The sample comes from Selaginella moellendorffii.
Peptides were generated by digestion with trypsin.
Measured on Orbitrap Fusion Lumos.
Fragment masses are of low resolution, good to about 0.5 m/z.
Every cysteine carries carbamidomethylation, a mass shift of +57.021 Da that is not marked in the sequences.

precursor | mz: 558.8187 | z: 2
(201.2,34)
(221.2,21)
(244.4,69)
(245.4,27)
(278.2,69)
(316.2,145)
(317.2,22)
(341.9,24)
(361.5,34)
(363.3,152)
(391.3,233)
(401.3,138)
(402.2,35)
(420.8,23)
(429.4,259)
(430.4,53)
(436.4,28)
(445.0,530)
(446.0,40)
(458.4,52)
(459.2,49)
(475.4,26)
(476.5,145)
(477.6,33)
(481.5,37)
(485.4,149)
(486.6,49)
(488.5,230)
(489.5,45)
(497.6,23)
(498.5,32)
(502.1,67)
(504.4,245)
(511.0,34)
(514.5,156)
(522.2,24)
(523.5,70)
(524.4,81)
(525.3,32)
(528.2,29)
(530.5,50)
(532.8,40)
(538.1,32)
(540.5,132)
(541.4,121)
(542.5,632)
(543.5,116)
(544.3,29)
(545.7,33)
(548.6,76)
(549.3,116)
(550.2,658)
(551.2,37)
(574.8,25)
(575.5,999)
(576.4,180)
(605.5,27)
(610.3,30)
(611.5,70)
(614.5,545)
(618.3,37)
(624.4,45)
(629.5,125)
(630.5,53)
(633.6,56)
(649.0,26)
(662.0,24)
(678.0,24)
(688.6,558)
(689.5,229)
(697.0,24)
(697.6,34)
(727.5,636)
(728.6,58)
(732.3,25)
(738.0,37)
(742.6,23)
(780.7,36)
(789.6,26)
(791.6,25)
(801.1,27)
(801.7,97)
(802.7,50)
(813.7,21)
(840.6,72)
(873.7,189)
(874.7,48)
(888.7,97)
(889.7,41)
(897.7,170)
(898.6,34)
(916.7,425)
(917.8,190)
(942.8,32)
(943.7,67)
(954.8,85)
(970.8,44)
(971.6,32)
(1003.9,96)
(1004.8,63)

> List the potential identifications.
{"LSDLLSPFPK": "very strong, 99%"}

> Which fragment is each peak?
575.5 -> y5, 550.2 -> precursor-H2O²⁺, 542.5 -> b5, 688.6 -> y6, 916.7 -> y8, 429.4 -> b4, 391.3 -> y3, 488.5 -> y4, 689.5 -> y6+i, 917.8 -> y8+i, 873.7 -> b8, 576.4 -> y5+i, 514.5 -> a5, 316.2 -> b3, 401.3 -> a4 or y7²⁺, 629.5 -> b6, 543.5 -> b5+i, 801.7 -> y7, 524.4 -> b5-H2O, 611.5 -> b6-H2O, 244.4 -> y2, 630.5 -> b6+i, 430.4 -> b4+i, 802.7 -> y7+i, 874.7 -> b8+i, 489.5 -> y4+i, 201.2 -> b2, 525.3 -> b5-H2O+i

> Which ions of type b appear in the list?
b2, b3, b4, b5, b6 and b8.